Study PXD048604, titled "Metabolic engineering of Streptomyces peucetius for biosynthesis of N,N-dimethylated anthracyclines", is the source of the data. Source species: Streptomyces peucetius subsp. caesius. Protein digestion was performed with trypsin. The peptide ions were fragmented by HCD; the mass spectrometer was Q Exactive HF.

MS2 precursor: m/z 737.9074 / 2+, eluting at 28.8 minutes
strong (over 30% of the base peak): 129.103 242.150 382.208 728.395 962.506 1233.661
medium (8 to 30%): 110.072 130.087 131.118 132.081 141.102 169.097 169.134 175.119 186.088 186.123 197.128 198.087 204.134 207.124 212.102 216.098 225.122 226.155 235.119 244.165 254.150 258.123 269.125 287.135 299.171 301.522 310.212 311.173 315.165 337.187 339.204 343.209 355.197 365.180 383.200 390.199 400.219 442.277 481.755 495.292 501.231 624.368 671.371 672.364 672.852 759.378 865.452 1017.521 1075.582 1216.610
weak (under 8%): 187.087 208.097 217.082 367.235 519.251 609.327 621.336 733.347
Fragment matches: 390.199 [y3]; 728.395 [y6]; 865.452 [y7]; 962.506 [y8]; 481.755 [y8++]; 1075.582 [y9]; 1233.661 [y11]; 242.150 [b2]; 299.171 [b3]; 400.219 [b4]; 129.103 [y1-H2O]; 130.087 [y1-NH3]; 315.165 [y2-H2O]; 501.231 [y4-NH3]; 672.852 [y12-NH3++]; 225.122 [b2-NH3]; 382.208 [b4-H2O]; 495.292 [b5-H2O]; 186.088 [int(QG)]; 207.124 [int(PH-CO)]; 235.119 [int(PH)]; 269.125 [int(QGT-H2O)]; 287.135 [int(QGT)]; 339.204 [int(PIQ)]; 110.072 [imm. H]
Call: IQGTIPHPIQGE(cam)K
Confidence: possible, 50%
Next best: IQGTIPHPIQGEK(cam), unlikely, 25%
Positional isomers that this scan does not fully resolve.
Neutral mass: 1473.800 Da